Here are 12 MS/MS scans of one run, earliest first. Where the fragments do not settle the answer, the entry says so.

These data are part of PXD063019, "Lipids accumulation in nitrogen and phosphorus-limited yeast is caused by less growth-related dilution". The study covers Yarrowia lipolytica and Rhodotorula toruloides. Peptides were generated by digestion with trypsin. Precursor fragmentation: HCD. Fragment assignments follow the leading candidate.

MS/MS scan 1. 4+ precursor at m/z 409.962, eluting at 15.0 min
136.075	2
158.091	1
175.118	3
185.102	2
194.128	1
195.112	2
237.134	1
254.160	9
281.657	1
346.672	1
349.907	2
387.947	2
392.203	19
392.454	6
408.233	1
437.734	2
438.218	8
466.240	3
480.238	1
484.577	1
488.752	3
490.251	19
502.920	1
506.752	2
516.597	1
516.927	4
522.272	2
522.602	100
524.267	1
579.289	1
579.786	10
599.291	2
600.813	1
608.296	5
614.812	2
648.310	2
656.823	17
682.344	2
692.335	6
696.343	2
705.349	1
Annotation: 522.602 = y14^3+ | 392.203 = y14^4+ | 490.251 = y13^3+ | 656.823 = y12^2+ | 579.786 = y10^2+ | 254.160 = int. PR | 438.218 = y12^3+ | 692.335 = y6 | 392.454 = y14^4+ M+1 | 608.296 = y11^2+ | 488.752 = y8^2+ | 466.240 = y4 | 175.118 = y1 | 614.812 = b12^2+ | 648.310 = y12-17^2+ | 599.291 = y11-18^2+ | 136.075 = imm Y | 524.267 = y9^2+ | 346.672 = y6^2+ | 480.238 = y8-17^2+ | 158.091 = y1-17 | 408.233 = int. PRPG
Candidates:
#1 APRPGQ(-nh3)AQRPEGAYR - 65%
#2 APRPGQAQ(-nh3)RPEGAYR - 10%
The peaks do not settle the modification site.

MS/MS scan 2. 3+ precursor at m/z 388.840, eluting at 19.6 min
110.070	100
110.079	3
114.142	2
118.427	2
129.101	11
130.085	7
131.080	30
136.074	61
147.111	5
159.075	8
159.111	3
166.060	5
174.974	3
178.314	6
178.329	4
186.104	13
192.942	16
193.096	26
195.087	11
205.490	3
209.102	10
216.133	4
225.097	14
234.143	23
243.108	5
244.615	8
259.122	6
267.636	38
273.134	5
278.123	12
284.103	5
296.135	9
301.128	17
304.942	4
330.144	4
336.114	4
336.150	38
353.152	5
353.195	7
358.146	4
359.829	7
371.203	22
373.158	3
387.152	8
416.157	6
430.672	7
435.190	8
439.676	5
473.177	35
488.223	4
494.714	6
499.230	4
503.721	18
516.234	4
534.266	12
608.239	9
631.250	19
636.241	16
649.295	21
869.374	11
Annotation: 110.070 = imm H | 136.074 = imm Y | 336.150 = y8^3+ | 267.636 = y4^2+ | 473.177 = int. HGYD | 131.080 = a2 | 234.143 = y2 | 371.203 = y3 | 649.295 = y5 | 631.250 = b6 | 503.721 = y8^2+ | 301.128 = int. YH | 225.097 = int. HS | 186.104 = y3^2+ | 278.123 = b3-18 | 534.266 = y4 | 195.087 = int. HG | 129.101 = y1-18 | 869.374 = y7 | 209.102 = int. AH | 296.135 = b3 | 435.190 = y7^2+ | 159.075 = b2 | 353.195 = y3-18 | 130.085 = y1-17 | 359.829 = y9^3+ | 416.157 = int. DYH | 259.122 = y4-17^2+ | 494.714 = y8-18^2+ | 353.152 = b4 | 273.134 = int. YH-28 | 147.111 = y1 | 216.133 = y2-18 | 358.146 = int. HGY
Candidates:
#1 SAHGYDYHSK - 99%
Modifications: none | Bond coverage: 9 of 9 | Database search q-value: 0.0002

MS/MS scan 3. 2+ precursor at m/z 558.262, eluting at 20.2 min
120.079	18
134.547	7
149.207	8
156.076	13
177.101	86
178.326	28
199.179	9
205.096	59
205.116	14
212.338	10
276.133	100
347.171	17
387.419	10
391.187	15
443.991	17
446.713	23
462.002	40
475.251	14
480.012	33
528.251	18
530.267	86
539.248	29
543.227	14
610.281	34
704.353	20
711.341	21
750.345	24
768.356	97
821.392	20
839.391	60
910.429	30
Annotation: 276.133 = b3 | 768.356 = y8 | 177.101 = a2 | 839.391 = y9 | 205.096 = b2 | 610.281 = y6 | 910.429 = y10 | 539.248 = y5 | 750.345 = y8-18 | 446.713 = y10-18^2+ | 711.341 = y7 | 821.392 = y9-18 | 704.353 = y8-64 | 120.079 = imm F | 347.171 = b4 | 475.251 = y5-64
Candidates:
#1 GFAAGTASGM(ox)TK selected as M+1 - 99%
Modifications: oxidation on M10 | Bond coverage: 6 of 11 | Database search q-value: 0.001

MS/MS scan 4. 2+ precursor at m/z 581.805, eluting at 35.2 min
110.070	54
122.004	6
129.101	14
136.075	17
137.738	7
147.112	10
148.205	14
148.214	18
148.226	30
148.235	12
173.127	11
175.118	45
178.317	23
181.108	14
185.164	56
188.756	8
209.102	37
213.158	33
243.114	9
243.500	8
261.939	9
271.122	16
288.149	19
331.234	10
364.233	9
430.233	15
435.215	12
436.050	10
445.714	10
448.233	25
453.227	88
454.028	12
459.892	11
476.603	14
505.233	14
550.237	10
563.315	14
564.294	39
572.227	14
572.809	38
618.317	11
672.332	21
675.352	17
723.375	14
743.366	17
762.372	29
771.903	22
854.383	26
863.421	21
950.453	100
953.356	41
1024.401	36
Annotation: 950.453 = y10 | 185.164 = a2 | 175.118 = y1 | 572.809 = parent-18^2+ | 213.158 = b2 | 762.372 = y8 | 863.421 = y9 | 505.233 = y5 | 618.317 = y6
Candidates:
#1 VLSTSGLSAGDR - 99%
Modifications: none | Bond coverage: 6 of 11 | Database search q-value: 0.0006

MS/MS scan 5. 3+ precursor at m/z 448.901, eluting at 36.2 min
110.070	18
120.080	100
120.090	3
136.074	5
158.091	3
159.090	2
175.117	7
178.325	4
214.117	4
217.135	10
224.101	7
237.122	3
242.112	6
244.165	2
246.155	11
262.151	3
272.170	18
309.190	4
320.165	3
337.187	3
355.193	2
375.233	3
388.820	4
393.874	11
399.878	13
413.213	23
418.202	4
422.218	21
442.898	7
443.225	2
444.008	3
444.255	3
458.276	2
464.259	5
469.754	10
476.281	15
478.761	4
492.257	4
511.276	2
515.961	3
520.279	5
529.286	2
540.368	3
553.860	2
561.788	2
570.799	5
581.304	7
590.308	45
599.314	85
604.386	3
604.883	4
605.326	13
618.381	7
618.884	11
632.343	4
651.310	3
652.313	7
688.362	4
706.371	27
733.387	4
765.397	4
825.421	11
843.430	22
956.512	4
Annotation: 120.080 = imm F | 599.314 = y11^2+ | 590.308 = y11-18^2+ | 706.371 = y6 | 413.213 = y7-18^2+ | 843.430 = y7 | 422.218 = y7^2+ | 110.070 = imm H | 476.281 = y4 | 399.878 = y11^3+ | 605.326 = y5 | 825.421 = y7-18 | 469.754 = y8-18^2+ | 224.101 = int. GTT(-h2o)-18 | 175.117 = y1 | 442.898 = parent-18^3+ | 242.112 = int. GTT(-h2o) | 570.799 = y10^2+ | 520.279 = y9^2+ | 688.362 = y6-18 | 956.512 = y8 | 478.761 = y8^2+ | 320.165 = b6^2+ | 262.151 = y2 | 375.233 = y3 | 158.091 = y1-17 | 511.276 = y9-18^2+ | 443.225 = parent-17^3+
Candidates:
#1 FGTT(-h2o)IHTETISR - 70%
#2 FGT(-h2o)TIHTETISR - 20%
The peaks do not settle the modification site.

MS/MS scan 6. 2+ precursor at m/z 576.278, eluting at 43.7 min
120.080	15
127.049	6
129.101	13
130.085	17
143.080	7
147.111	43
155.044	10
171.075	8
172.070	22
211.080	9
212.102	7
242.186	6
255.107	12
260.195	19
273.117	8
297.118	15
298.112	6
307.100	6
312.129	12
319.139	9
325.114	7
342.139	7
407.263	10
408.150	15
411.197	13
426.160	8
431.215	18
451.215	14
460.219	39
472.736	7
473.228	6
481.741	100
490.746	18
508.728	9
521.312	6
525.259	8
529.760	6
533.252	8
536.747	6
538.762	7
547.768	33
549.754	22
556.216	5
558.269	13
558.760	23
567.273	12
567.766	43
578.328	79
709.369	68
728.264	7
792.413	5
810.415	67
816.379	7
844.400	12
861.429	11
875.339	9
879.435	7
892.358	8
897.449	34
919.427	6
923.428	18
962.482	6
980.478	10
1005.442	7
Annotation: 481.741 = y9-18^2+ | 578.328 = y5 | 709.369 = y6 | 810.415 = y7 | 567.766 = parent-17^2+ | 147.111 = y1 | 547.768 = y10^2+ | 172.070 = b2 | 260.195 = y2 | 490.746 = y9^2+ | 431.215 = y8-18^2+ | 130.085 = y1-17 | 120.080 = imm F | 129.101 = y1-18 | 255.107 = b3-18 | 567.273 = parent-18^2+ | 861.429 = y8-18 | 407.263 = y3 | 155.044 = b2-17 | 980.478 = y9 | 875.339 = b9-17 | 319.139 = int. GNF | 426.160 = b5-17 | 273.117 = b3 | 892.358 = b9 | 171.075 = int. TS(-h2o) | 143.080 = int. TS(-h2o)-28 | 879.435 = y8 | 1005.442 = b10 | 342.139 = b4 | 325.114 = b4-17 | 728.264 = b8-17 | 538.762 = y10-18^2+ | 962.482 = y9-18 | 521.312 = y4 | 242.186 = y2-18 | 556.216 = b6-18 | 792.413 = y7-18
Candidates:
#1 GNTS(-h2o)TMGNFIK - 60%
#2 GNT(-h2o)STMGNFIK - 20%
#3 GNTST(-h2o)MGNFIK - 10%
The peaks do not settle the modification site.
Protein match: Small ribosomal subunit protein uS5 (FGENESH: predicted gene_3.548, A0A061AXW8)

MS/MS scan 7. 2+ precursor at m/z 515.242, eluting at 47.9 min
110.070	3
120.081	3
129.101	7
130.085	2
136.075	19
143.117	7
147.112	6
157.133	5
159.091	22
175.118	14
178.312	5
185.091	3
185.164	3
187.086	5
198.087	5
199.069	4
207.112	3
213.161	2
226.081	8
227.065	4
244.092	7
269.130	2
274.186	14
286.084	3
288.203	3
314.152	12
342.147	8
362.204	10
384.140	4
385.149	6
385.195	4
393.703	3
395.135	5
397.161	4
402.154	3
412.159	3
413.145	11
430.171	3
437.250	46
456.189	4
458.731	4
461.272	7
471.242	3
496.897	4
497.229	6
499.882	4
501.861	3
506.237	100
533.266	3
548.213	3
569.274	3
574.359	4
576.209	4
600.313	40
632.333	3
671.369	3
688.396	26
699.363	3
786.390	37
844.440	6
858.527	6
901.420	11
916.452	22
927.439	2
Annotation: 506.237 = parent-18^2+ | 437.250 = y3 | 600.313 = y4 | 786.390 = y5 | 159.091 = imm W | 136.075 = imm Y | 274.186 = y2 | 175.118 = y1 | 901.420 = y6 | 413.145 = b3-17 | 226.081 = b2-18 | 244.092 = b2 | 227.065 = b2-17 | 576.209 = b4-17 | 393.703 = y5^2+ | 430.171 = b3 | 412.159 = b3-18
Candidates:
#1 QDWYYVR - 99%
Modifications: none | Bond coverage: 6 of 6 | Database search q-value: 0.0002

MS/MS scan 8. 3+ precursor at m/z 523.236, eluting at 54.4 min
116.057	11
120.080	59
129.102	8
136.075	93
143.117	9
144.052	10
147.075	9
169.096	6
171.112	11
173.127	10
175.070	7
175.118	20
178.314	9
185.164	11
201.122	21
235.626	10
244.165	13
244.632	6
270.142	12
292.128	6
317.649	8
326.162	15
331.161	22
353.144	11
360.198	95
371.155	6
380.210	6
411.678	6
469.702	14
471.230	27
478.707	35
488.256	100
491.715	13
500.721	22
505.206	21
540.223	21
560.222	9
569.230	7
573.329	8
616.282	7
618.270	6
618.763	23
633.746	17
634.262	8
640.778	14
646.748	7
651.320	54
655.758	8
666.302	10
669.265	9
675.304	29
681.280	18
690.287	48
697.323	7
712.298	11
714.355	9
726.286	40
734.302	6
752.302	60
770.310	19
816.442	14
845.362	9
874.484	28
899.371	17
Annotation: 488.256 = y4 | 360.198 = y3 | 136.075 = imm Y | 752.302 = b7-18 | 120.080 = imm F | 651.320 = y5 | 471.230 = y4-17 | 201.122 = int. SL | 540.223 = b5 | 175.118 = y1 | 770.310 = b7 | 899.371 = b8-18 | 326.162 = y5^2+ | 640.778 = y10^2+ | 270.142 = b3-18 | 173.127 = int. SL-28 | 669.265 = b6 | 147.075 = a2 | 317.649 = y5-17^2+ | 175.070 = b2 | 697.323 = y11^2+ | 244.632 = y4^2+ | 292.128 = int. YQ
Candidates:
#1 SSLVEETFYQGQR, carrying an aluminium ion in place of three protons (+23.958 Da) at an undetermined site - 90%

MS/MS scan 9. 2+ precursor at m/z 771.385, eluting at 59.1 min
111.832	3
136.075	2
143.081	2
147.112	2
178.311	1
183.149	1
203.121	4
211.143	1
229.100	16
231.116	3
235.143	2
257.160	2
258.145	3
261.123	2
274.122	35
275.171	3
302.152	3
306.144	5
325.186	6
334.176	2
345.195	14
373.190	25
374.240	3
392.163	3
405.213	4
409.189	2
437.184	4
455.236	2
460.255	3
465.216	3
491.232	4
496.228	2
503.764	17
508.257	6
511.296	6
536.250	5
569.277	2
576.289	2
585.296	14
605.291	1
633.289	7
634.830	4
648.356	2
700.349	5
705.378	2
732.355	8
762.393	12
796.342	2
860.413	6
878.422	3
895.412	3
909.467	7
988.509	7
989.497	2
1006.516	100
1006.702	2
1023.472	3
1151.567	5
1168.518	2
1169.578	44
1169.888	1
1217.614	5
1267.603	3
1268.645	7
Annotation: 1006.516 = y9 | 1169.578 = y10 | 274.122 = b3 | 373.190 = b4 | 503.764 = y9^2+ | 585.296 = y10^2+ | 345.195 = a4 | 762.393 = y7 | 1268.645 = y11 | 633.289 = int. PFGGHH | 909.467 = y8 | 508.257 = a5 | 511.296 = y4 | 536.250 = b5 | 700.349 = y12^2+ | 203.121 = int. MV-28 | 491.232 = int. MVYP | 634.830 = y11^2+ | 465.216 = int. AMVY | 374.240 = y3 | 1267.603 = b12 | 275.171 = y2 | 231.116 = int. MV | 258.145 = y2-17 | 302.152 = int. AMV | 648.356 = y5 | 147.112 = y1 | 136.075 = imm Y | 705.378 = y6 | 989.497 = y9-17 | 455.236 = y8^2+ | 257.160 = y2-18 | 496.228 = int. PFGGH | 143.081 = b2 | 261.123 = int. YP
Candidates:
#1 AAMVYPFGGHHVQK - 99%
Modifications: none | Bond coverage: 12 of 13 | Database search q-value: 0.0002

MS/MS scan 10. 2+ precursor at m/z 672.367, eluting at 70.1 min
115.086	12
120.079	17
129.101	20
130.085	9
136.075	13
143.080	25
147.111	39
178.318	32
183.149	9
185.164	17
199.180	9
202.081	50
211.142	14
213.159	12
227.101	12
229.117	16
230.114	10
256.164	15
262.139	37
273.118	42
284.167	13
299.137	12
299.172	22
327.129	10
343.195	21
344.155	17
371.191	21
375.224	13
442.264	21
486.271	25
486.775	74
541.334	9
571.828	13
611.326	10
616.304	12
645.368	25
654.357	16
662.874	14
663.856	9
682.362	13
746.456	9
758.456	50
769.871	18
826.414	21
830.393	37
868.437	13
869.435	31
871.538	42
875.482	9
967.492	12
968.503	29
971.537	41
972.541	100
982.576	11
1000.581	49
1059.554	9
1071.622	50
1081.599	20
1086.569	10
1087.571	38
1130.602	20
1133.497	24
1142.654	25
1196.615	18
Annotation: 1071.622 = y9 | 758.456 = y6 | 202.081 = b2 | 1000.581 = y8 | 273.118 = b3 | 871.538 = y7 | 147.111 = y1 | 645.368 = y5 | 1142.654 = y10 | 129.101 = y1-18 | 344.155 = b4 | 120.079 = imm F | 571.828 = y10^2+ | 284.167 = y2 | 982.576 = y8-18 | 327.129 = b4-17 | 130.085 = y1-17 | 663.856 = parent-17^2+
Candidates:
#1 SNAAEILTFLHK - 99%
Modifications: none | Bond coverage: 8 of 11 | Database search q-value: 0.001

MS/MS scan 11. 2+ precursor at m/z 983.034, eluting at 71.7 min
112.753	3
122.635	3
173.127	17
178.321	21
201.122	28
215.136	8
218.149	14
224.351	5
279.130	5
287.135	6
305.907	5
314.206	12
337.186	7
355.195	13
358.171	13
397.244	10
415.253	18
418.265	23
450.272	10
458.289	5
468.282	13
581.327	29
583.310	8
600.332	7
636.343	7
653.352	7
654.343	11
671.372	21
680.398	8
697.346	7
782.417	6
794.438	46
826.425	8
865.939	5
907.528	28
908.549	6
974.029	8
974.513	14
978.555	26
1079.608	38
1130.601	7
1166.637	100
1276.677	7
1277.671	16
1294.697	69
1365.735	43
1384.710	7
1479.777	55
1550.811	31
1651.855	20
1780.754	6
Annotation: 1166.637 = y11 | 1294.697 = y12 | 1479.777 = y14 | 794.438 = y7 | 1365.735 = y13 | 1079.608 = y10 | 1550.811 = y15 | 581.327 = y5 | 907.528 = y8 | 201.122 = b2 | 978.555 = y9 | 418.265 = y4 | 671.372 = b7 | 1651.855 = y16 | 415.253 = b4 | 173.127 = a2 | 1277.671 = y12-17 | 974.513 = parent-17^2+ | 218.149 = y2 | 468.282 = b5-18 | 358.171 = int. TANA | 314.206 = b3 | 654.343 = b7-17 | 397.244 = b4-18 | 974.029 = parent-18^2+ | 583.310 = b6-17 | 826.425 = y16^2+ | 680.398 = y6 | 1276.677 = y12-18 | 600.332 = b6 | 653.352 = b7-18 | 287.135 = int. TAN
Candidates:
#1 SLITANAQSTAINVYSIAK - 99%
Modifications: none | Bond coverage: 15 of 18 | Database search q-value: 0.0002

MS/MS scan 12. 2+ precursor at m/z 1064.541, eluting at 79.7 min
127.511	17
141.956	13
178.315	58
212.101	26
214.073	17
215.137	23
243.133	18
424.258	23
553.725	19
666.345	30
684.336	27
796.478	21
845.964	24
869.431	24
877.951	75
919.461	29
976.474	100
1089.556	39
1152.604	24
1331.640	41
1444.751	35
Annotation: 976.474 = y9 | 877.951 = y16^2+ | 1331.640 = y12 | 1089.556 = y10 | 1444.751 = y13 | 666.345 = y12^2+ | 919.461 = y8 | 684.336 = b6 | 212.101 = int. PN | 1152.604 = b10 | 869.431 = y16-17^2+ | 215.137 = a2 | 243.133 = b2
Candidates:
#1 ELMPNVLNQLGPDTM(ox)AQLK - 85%
Modifications: oxidation on M15 | Bond coverage: 7 of 18 | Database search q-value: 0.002